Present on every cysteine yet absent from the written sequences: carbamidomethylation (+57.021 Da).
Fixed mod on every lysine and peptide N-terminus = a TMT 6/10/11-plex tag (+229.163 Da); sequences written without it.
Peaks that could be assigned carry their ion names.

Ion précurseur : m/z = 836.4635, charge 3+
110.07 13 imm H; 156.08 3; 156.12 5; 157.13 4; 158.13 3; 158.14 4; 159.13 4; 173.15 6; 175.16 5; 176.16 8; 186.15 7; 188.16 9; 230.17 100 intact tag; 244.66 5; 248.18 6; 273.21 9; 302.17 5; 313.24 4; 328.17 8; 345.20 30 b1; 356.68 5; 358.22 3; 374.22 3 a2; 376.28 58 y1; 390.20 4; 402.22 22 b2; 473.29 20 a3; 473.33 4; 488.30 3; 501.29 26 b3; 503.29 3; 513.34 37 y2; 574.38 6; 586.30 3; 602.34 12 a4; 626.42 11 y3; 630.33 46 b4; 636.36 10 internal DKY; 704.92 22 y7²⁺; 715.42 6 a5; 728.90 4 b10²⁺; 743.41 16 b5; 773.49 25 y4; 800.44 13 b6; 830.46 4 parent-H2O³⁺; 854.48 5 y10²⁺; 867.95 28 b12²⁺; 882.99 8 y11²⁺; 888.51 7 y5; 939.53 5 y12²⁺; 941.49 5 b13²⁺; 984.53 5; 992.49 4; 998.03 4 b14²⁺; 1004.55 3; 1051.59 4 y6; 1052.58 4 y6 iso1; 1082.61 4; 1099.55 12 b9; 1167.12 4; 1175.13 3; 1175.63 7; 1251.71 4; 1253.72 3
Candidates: {"DGVELGPSDKYDFLHK": "99%"}
Mass error: +0.4 ppm; Explained intensity: 77%; Backbone bonds with an ion: 13 of 15; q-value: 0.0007; Protein's organism: Mus musculus

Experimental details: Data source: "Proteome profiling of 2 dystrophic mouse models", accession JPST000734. The origin of the sample is Mus musculus. Sample details: strain: C57BL/6 background; material: tibialis anterior muscle; health: mixed: healthy and Duchenne muscular dystrophy models; time: 16 weeks of age; multiplexed genotypes: wild type, mdx, mdx52 (3 mice each); fraction: IEF fraction 57. Cleaved with trypsin. Spectra from Q Exactive, fragmentation method HCD.